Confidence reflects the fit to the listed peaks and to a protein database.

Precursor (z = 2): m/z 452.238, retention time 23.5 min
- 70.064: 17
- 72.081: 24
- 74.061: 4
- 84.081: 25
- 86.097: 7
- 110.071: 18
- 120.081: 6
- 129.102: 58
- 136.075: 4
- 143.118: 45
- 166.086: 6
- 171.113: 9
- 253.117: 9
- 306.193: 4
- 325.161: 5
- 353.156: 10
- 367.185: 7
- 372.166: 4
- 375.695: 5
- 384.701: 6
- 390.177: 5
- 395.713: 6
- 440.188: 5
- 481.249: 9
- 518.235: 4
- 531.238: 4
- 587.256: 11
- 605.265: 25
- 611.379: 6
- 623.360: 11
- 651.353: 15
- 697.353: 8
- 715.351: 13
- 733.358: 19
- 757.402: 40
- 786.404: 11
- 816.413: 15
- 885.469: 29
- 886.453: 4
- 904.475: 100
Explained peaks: y1 +F (166.086), y2 +S (253.117), y3 +H (390.177), y5 +GA (518.235), y6 +S (605.265), y7 +K (733.358), y7++ (367.185), b2 +AV (171.113), b7 (651.353), y3-H2O (372.166), y6-H2O (587.256), y7-H2O (715.351), a2 (143.118), a7 (623.360), SGAH internal (353.156), V immonium (72.081), K-NH3 immonium (84.081), H immonium (110.071), F immonium (120.081)
Possible sequences: {"AVKSGAHSF": "99%"}
PTMs: none
Chemical formula: C40H62N12O12
Intensity explained: 43%
Cleavages seen: 6 of 8
From protein: Antigen peptide transporter 1 (TAP1, Q03518)
Position in protein: 616-624
Observed mass: 902.461 Da

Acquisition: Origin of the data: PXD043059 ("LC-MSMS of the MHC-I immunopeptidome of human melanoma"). Species sampled: Homo sapiens. Sample details: extract: MHC class I immunoprecipitated peptides. The experiment did not involve protease digestion of the sample. The instrument used was orbitrap.